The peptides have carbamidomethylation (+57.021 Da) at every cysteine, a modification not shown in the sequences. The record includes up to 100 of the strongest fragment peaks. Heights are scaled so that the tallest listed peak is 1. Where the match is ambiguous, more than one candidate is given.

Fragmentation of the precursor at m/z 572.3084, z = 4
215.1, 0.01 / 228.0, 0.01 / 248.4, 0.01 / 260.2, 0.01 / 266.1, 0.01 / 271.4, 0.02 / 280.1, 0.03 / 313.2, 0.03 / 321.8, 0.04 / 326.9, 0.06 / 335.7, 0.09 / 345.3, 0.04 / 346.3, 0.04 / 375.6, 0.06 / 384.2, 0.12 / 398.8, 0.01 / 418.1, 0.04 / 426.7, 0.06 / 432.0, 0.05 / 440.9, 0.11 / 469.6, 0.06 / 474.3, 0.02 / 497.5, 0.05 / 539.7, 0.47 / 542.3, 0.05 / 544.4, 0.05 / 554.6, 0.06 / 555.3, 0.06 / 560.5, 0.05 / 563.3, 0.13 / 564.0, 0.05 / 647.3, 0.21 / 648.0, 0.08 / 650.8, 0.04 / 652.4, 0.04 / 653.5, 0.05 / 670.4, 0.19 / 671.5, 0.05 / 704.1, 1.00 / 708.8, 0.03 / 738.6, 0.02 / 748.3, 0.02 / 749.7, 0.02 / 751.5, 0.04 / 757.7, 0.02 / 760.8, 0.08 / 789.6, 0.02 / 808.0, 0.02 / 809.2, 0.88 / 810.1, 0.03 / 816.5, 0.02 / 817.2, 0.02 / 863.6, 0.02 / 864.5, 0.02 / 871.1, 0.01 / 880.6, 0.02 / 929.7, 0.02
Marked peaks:
- 647.3: y11^2
- 704.1: y12^2 +I
- 760.8: y13^2 +L
- 809.2: y14^2 +P
- 539.7: y14^3
- 542.3: b4
- 670.4: b5 +Q
- 335.7: b5^2
- 384.2: b6^2 +P
- 440.9: b7^2 +L
- 652.4: b5-H2O
- 671.5: b5 isotope
Sequences that fit:
1. QHIYQPLIDQLLAEDKAYK, 0.90
Modifications: none; Theoretical neutral mass: 2285.2056 Da; Error: -0.5 ppm; Bond coverage: 5 of 18; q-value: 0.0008

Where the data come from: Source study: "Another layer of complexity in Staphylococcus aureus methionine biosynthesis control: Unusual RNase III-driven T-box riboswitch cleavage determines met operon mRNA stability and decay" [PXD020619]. Sampled organism(s): Staphylococcus aureus subsp. aureus str. Newman. Sample conditions: strain: Newman; material: cells; medium: chemically defined medium without methionine; treatment: methionine addition after methionine deprivation; dose: 10 mM methionine. Proteolytic enzyme: trypsin. The fragment scans are low resolution (about ±0.5 m/z).